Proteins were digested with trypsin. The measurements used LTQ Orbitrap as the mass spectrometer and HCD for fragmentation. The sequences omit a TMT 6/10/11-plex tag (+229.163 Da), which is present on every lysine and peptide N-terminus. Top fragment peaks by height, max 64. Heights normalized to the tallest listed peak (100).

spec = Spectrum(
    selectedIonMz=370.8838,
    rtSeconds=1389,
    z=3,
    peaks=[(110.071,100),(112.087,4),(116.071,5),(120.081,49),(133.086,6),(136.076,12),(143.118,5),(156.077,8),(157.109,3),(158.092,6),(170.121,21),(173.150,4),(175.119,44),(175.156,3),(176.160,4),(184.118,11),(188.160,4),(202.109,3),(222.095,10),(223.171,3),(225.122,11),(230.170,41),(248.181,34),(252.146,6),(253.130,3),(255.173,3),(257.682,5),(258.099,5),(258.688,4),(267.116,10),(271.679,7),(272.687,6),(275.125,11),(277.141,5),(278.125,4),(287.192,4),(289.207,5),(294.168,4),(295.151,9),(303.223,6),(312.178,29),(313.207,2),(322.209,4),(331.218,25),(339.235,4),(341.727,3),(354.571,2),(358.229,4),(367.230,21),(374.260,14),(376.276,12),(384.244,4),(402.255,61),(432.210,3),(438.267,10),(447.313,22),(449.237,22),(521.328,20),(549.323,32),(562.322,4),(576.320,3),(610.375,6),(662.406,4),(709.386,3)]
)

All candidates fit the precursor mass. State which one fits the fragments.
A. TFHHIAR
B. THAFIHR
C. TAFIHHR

It is C, TAFIHHR. Match counts for b and y ions: 2 for A, 3 for B and 10 for C.

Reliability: very strong
Labelled peaks: 110.071: imm H; 112.087: imm R-NH3; 120.081: imm F; 157.109: y1-H2O; 158.092: y1-NH3; 175.119: y1; 225.122: y3^2; 230.170: intact tag; 275.125: HH internal; 294.168: y2-H2O; 295.151: y2-NH3; 303.223: a1; 312.178: y2; 331.218: b1; 374.260: a2; 384.244: b2-H2O; 402.255: b2; 432.210: y3-NH3; 449.237: y3; 521.328: a3; 549.323: b3; 562.322: y4; 662.406: b4; 709.386: y5